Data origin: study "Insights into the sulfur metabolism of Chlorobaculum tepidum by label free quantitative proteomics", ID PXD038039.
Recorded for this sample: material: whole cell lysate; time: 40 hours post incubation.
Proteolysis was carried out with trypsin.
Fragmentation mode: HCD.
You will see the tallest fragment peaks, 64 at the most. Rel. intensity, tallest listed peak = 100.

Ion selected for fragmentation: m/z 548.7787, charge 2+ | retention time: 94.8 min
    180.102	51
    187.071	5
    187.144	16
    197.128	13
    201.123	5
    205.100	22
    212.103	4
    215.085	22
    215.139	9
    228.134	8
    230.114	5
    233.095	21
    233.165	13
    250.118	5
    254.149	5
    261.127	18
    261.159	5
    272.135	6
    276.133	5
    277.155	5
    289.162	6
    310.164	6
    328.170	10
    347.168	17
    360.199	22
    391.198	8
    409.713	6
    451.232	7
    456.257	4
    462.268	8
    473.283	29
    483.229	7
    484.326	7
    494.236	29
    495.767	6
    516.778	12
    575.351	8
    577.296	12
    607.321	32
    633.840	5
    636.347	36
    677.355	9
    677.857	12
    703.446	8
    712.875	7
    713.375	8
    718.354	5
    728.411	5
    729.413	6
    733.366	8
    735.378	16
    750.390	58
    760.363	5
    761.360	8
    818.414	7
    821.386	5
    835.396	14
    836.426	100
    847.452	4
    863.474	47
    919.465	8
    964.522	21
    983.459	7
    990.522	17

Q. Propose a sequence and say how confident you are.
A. LM[Oxidation]TQLFGDR
Confidence: 0.99

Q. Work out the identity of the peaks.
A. 197.13 (b2-CH4SO); 261.13 (b2); 272.14 (y2-H2O); 347.17 (y3); 409.71 (y7-H2O(2+)); 483.23 (y8-H2O(2+)); 494.24 (y4); 516.78 (parent-CH4SO(2+)); 607.32 (y5); 718.35 (y6-NH3); 733.37 (b6-NH3); 735.38 (y6); 750.39 (b6); 818.41 (y7-H2O); 836.43 (y7); 919.47 (y8-CH4SO); 983.46 (y8)
Probable co-eluting peptide: MTLNYLANR (2+), giving 233.10 (b2); 289.16 (y2); 360.20 (y3); 473.28 (y4); 636.35 (y5); 863.47 (y7); 964.52 (y8)